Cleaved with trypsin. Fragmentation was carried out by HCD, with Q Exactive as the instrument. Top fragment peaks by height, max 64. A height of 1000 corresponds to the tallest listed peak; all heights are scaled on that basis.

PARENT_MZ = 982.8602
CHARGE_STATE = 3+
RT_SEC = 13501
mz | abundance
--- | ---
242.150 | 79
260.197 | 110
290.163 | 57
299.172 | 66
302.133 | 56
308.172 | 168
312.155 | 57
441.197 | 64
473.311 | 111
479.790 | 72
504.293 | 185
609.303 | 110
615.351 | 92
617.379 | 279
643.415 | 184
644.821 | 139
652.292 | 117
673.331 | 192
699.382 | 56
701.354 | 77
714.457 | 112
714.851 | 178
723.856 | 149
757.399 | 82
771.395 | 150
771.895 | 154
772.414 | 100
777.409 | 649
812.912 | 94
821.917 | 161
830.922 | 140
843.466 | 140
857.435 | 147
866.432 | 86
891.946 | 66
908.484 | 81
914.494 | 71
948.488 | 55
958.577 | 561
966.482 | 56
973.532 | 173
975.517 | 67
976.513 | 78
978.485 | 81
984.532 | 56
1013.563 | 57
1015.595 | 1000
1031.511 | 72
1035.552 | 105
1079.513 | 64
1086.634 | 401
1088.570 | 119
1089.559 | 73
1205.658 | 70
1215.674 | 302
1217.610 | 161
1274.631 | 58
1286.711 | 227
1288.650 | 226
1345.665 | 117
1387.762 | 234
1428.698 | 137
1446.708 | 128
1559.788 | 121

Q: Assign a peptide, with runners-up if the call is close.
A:
1. HGLPVLC(cam)PVDEAGTLTAEAGPFAGLNVLK, strong, 90%

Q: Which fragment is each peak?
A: internal AGL = 242.15 | y2 = 260.20 | b3-H2O = 290.16 | internal TAE = 302.13 | b3 = 308.17 | internal PVD = 312.16 | internal PVDE = 441.20 | y4 = 473.31 | y9(2+) = 479.79 | b5 = 504.29 | b11(2+) = 609.30 | b6 = 617.38 | y6 = 643.42 | b12(2+) = 644.82 | b13(2+) = 673.33 | y7 = 714.46 | b14-H2O(2+) = 714.85 | b14(2+) = 723.86 | b15-H2O(2+) = 771.40 | b15-H2O(2+) 13C = 771.90 | b7 = 777.41 | b16-H2O(2+) = 821.92 | b16(2+) = 830.92 | b17-H2O(2+) = 857.44 | y9 = 958.58 | b19(2+) = 966.48 | b9 = 973.53 | y10 = 1015.60 | y11 = 1086.63 | y12 = 1215.67 | b11 = 1217.61 | y13 = 1286.71 | b12 = 1288.65 | b13 = 1345.67 | y14 = 1387.76 | b14-H2O = 1428.70 | b14 = 1446.71 | b15 = 1559.79